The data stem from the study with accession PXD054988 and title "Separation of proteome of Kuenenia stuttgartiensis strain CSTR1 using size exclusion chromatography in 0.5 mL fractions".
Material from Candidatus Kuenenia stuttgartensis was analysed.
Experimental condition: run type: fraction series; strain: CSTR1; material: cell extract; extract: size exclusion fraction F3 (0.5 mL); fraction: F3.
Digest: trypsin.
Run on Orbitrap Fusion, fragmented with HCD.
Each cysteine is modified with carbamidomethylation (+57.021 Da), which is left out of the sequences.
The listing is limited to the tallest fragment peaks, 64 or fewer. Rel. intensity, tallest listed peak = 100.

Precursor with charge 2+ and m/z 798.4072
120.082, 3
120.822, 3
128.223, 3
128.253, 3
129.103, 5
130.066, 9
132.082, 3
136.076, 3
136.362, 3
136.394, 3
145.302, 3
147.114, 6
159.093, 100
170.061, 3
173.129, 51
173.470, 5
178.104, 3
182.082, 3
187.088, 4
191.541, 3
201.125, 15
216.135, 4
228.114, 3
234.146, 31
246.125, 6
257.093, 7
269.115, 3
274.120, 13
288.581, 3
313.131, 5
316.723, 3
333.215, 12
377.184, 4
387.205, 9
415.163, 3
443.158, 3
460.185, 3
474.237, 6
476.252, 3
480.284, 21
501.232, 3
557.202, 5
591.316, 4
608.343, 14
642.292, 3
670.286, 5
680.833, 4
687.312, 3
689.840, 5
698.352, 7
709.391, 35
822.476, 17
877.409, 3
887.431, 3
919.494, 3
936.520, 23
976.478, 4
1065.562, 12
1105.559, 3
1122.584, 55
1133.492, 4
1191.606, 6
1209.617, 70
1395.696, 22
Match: SIWSGENLTQFVSK
Certainty: almost certain
Could also be: -
PTMs: none; Formula: C72H110N18O23; Backbone bonds with an ion: 12 of 13; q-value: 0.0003; Observed mass: 1594.800 Da
Assignments:
- y1, 147.114
- y2, 234.146
- y3, 333.215
- y4, 480.284
- y5, 608.343
- y6, 709.391
- y7, 822.476
- y8, 936.520
- y9, 1065.562
- y10, 1122.584
- y11, 1209.617
- y12, 1395.696
- y12^2+, 698.352
- b2, 201.125
- b3, 387.205
- b4, 474.237
- b8, 887.431
- y1-18, 129.103
- y2-18, 216.135
- y5-17, 591.316
- y8-17, 919.494
- y10-17, 1105.559
- y11-18, 1191.606
- y12-17^2+, 689.840
- b6-18, 642.292
- a2, 173.129
- internal WS-28, 246.125
- internal WS, 274.120
- internal TQF, 377.184
- internal WSGE, 460.185
- internal TQFV, 476.252
- imm F, 120.082
- imm W, 159.093